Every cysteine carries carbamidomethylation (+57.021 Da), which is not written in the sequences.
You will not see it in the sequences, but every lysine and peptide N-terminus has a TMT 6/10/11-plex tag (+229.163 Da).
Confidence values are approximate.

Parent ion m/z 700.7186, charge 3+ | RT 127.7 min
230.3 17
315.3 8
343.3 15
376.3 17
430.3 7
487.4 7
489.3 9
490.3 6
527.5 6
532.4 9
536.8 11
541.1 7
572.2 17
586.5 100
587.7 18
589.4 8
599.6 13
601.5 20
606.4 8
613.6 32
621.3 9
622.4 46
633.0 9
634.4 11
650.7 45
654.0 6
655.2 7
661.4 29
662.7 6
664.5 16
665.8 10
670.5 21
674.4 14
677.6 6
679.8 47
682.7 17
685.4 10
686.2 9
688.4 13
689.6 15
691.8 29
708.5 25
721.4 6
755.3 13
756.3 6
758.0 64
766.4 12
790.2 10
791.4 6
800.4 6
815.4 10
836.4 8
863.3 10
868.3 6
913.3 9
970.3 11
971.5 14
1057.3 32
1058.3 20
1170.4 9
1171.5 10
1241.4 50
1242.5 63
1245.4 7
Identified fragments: y4^2 343.3, y1 376.3, y2 489.3, b8^2 536.8, y3 586.5, y3+i 587.7, b9^2 601.5, b10^2 650.7, b4 661.4, y4 685.4, b11^2 708.5, b12^2 758.0, y5 800.4, b14^2 863.3
Call: GTCIPNAEEVDVPIK
How sure: confident
PTMs: only the fixed ones
Molecular formula: C86[13C]8H156N20[15N]2O29S
Error: +0.1 ppm
Matched intensity: 34%
Cleavages seen: 8 of 14
Protein: Ephrin type-B receptor 1 (EPHB1, P54762)
Organism: Homo sapiens
Order not shown by the fragments: G1-I4, P5-E8

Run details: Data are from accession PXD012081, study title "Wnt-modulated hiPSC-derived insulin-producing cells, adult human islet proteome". Organism: Homo sapiens. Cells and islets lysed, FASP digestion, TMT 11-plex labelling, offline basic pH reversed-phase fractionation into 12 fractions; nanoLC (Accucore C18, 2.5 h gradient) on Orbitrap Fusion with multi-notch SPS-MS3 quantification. Recorded for this sample: run type: fraction series; material: hiPSC-derived pancreatic endocrine cells and adult pancreatic islets (mixed in TMT pool); extract: basic pH reversed-phase peptide fraction. The peptides result from digestion with trypsin. The mass spectrometer used was Orbitrap Fusion, with CID as the fragmentation method. Fragments were measured at unit resolution, so match them within 0.5 m/z.